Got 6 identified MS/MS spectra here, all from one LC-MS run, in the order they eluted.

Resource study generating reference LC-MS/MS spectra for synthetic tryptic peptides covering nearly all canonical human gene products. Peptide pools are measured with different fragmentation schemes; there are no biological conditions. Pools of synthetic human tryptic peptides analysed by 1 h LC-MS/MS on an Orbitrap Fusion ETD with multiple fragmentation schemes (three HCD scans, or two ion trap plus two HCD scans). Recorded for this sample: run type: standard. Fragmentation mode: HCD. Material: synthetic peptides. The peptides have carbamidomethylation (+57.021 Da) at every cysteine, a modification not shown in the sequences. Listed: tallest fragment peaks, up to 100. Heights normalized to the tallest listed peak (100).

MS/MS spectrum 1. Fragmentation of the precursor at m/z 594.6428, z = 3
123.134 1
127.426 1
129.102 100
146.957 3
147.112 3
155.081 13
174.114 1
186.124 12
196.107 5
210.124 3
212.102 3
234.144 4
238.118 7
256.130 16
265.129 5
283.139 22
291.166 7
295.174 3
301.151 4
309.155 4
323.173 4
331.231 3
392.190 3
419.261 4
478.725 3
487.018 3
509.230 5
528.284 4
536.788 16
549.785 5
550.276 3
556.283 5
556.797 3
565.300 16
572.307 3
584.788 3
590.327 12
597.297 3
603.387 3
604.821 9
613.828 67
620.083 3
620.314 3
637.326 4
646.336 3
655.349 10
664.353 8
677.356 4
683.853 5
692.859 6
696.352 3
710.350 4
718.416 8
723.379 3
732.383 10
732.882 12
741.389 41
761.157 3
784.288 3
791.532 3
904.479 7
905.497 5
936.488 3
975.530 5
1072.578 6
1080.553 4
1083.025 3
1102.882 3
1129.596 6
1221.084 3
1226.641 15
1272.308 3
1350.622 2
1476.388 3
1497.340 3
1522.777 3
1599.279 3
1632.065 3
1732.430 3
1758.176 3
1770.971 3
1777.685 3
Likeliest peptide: DGKPGTPGPAGEKGNKGSK
Reliability: very high, 99%
Fragment ions: y1-H2O 129.102, y1 147.112, internal-PG 155.081, internal-GK 186.124, y2 234.144, internal-PGT-H2O 238.118, internal-PGT 256.130, b3-H2O 283.139, y3 291.166, b3 301.151, internal-PGPA 323.173, y4 419.261, y11-NH3++ 528.284, y11++ 536.788, b6 556.283, y12-NH3++ 556.797, y12++ 565.300, y6-H2O 572.307, y6 590.327, y13-H2O++ 604.821, y13++ 613.828, y14-H2O++ 655.349, y14++ 664.353, y15-H2O++ 683.853, y15++ 692.859, b8 710.350, y7 718.416, y16-H2O++ 732.383, y16-NH3++ 732.882, y16++ 741.389, y9 904.479, y10 975.530, y11 1072.578, y12 1129.596, y13 1226.641

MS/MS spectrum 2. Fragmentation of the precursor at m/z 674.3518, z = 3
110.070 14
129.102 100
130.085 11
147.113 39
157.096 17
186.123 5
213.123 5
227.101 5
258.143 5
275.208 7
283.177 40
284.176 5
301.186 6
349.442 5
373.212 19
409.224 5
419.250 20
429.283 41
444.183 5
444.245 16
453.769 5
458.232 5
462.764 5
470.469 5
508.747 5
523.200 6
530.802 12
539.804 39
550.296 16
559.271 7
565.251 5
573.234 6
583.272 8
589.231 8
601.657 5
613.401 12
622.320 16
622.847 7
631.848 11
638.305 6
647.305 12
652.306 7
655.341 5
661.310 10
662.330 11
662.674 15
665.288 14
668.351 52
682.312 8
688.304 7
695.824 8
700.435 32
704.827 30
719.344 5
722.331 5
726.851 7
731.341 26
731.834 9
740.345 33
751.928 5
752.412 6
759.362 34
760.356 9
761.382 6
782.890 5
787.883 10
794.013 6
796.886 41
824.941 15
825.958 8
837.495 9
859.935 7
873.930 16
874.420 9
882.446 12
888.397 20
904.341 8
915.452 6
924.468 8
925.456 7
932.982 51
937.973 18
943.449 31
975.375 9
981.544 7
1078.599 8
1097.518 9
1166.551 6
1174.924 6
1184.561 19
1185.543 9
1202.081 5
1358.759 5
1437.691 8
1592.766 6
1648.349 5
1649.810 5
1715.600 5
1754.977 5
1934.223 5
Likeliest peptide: GVTDTREPSPGSHSALPGKK
Reliability: very high, 99%
Fragment ions: Imm-H 110.070, a2 129.102, y1-NH3 130.085, y1 147.113, b2 157.096, internal-GK 186.123, internal-EP 227.101, b3 258.143, y2 275.208, internal-PGK 283.177, y8++ 419.250, y4 429.283, y9++ 462.764, y11-H2O++ 530.802, y11++ 539.804, y6 613.401, y18+++ 622.320, y13-H2O++ 622.847, y13++ 631.848, b13-H2O++ 652.306, y19+++ 655.341, b13++ 661.310, prec-H2O+++ 668.351, b14-H2O++ 695.824, y7 700.435, b14++ 704.827, b15-H2O++ 731.341, b15-NH3++ 731.834, b15++ 740.345, b7 759.362, b16-H2O++ 787.883, b16++ 796.886, y16++ 824.941, y8 837.495, b18++ 873.930, y17++ 882.446, a9 915.452, y18-NH3++ 924.468, y18++ 932.982, b19++ 937.973, b9 943.449, y10 981.544, y11 1078.599, b11 1097.518, b12-H2O 1166.551, b12 1184.561, b16 1592.766

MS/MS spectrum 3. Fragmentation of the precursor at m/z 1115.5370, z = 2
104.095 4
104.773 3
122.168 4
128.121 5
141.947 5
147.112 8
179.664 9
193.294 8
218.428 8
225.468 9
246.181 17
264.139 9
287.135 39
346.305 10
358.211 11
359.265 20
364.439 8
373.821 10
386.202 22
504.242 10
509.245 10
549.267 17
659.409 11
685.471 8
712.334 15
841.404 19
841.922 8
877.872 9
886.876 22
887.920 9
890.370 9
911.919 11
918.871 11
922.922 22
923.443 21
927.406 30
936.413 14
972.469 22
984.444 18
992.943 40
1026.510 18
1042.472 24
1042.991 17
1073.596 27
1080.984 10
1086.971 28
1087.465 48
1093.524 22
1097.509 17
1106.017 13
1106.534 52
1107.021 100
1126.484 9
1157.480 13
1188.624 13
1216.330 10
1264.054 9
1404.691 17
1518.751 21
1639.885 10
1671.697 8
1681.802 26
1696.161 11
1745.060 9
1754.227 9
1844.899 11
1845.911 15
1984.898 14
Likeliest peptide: TGQVYYNTDDEREGGSVLVK
Reliability: very high, 99%
Fragment ions: y1 147.112, y2 246.181, b3 287.135, a4 358.211, y3 359.265, b4 386.202, b5 549.267, y7 659.409, b6 712.334, y15++ 841.404, b16-H2O++ 877.872, b16++ 886.876, y16++ 922.922, b8 927.406, b17++ 936.413, y17++ 972.469, b18-NH3++ 984.444, b18++ 992.943, b19++ 1042.472, y10 1073.596, prec-H2O++ 1106.534, prec-NH3++ 1107.021, b10 1157.480, y11 1188.624, y13 1404.691, y14 1518.751, y15 1681.802, y16 1844.899, y16 M+1 1845.911, b18 1984.898

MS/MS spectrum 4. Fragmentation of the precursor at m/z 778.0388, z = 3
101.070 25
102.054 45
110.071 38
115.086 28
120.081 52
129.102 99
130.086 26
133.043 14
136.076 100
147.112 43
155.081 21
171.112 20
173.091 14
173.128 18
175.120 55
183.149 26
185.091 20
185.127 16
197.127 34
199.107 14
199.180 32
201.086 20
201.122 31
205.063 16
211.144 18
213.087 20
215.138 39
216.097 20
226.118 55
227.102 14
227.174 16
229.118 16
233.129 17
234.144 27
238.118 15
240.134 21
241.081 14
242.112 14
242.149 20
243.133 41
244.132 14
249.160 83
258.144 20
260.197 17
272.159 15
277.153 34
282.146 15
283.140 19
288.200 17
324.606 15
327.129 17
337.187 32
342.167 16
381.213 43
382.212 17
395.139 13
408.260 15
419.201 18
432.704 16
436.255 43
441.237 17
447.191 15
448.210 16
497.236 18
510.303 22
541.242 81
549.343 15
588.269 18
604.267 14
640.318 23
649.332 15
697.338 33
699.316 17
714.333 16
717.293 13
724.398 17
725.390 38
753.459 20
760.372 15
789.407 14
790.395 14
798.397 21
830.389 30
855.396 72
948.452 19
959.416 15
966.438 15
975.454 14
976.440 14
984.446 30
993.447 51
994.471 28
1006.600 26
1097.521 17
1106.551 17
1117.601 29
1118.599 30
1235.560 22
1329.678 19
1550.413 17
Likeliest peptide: YLEKDSQELELEGTGVCFSK
Reliability: very high, 99%
Fragment ions: Imm-Q 101.070, Imm-E 102.054, Imm-F 120.081, y1-H2O 129.102, y1-NH3 130.086, Imm-C(cam) 133.043, Imm-Y 136.076, y1 147.112, internal-GTG 216.097, y2 234.144, internal-TGV-H2O 240.134, a2 249.160, internal-TGV 258.144, b2 277.153, y3 381.213, internal-CFS 395.139, y8-H2O++ 419.201, b7++ 432.704, b8++ 497.236, y4 541.242, y5 640.318, b5 649.332, y6 697.338, y7 798.397, y8 855.396, y9-H2O 966.438, b8-H2O 975.454, b17++ 976.440, y9 984.446, b8 993.447, y10 1097.521, b9 1106.551, b10 1235.560

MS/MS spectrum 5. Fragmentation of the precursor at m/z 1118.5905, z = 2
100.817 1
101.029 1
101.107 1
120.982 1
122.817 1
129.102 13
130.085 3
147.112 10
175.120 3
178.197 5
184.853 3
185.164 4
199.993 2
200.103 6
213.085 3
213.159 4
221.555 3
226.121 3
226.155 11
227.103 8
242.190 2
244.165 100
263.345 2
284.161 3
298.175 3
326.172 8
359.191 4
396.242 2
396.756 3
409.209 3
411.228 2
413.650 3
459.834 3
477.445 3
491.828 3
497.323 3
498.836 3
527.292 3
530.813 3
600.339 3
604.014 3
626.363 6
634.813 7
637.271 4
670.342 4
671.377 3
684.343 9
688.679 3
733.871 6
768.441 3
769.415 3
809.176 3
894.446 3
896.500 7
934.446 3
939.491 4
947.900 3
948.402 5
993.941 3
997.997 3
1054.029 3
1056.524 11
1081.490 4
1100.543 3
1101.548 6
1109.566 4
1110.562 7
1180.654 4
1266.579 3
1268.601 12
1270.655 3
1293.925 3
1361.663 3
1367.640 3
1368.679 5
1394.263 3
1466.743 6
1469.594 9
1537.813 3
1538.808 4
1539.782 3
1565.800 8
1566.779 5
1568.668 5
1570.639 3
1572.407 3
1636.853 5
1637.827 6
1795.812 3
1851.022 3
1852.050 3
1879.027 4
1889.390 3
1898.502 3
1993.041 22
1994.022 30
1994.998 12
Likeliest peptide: RVQIEAAQCPDVVVAQIDPK
Reliability: very high, 99%
Fragment ions: Imm-K 101.107, y1-H2O 129.102, y1-NH3 130.085, y1 147.112, internal-AQ 200.103, internal-PD 213.085, y2-H2O 226.155, y2 244.165, internal-IDP 326.172, y3 359.191, b4 497.323, y5 600.339, b5 626.363, b11++ 634.813, y6 671.377, b12++ 684.343, b13++ 733.871, b7 768.441, b8 896.500, b17++ 939.491, b9 1056.524, prec-H2O++ 1109.566, y11 1180.654, b11 1268.601, b13 1466.743, a14 1537.813, a14 M+1 1538.808, y14 1539.782, b14 1565.800, b15 1636.853, b18 1993.041

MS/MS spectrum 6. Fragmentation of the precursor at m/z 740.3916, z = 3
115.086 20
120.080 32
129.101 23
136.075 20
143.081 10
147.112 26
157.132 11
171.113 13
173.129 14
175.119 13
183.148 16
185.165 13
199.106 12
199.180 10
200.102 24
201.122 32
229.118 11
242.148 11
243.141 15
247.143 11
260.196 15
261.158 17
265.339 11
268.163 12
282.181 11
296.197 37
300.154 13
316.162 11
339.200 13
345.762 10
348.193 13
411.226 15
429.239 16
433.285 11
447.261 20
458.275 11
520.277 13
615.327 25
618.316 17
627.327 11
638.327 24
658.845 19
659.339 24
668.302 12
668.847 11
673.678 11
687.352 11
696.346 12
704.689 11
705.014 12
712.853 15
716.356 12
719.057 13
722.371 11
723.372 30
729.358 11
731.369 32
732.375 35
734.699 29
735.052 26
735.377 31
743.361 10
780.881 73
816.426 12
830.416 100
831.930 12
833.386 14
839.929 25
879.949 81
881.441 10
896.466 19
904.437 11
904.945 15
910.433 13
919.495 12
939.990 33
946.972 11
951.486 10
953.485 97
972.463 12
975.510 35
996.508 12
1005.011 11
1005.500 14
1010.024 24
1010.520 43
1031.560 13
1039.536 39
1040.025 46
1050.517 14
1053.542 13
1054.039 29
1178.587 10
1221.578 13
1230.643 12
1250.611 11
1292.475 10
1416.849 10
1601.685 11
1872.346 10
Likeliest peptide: ISIFVVDESPAHGETLITYK
Reliability: very high, 99%
Fragment ions: Imm-F 120.080, y1-H2O 129.101, Imm-Y 136.075, y1 147.112, a2 173.129, b2 201.122, b3-H2O 296.197, internal-SIF 348.193, y3 411.226, internal-SIFV 447.261, y11++ 615.327, y12++ 658.845, y13++ 723.372, y14++ 780.881, y15++ 830.416, y16++ 879.949, y17++ 953.485, y18++ 1010.024, y18++ M+1 1010.520, y19++ 1053.542, y19++ M+1 1054.039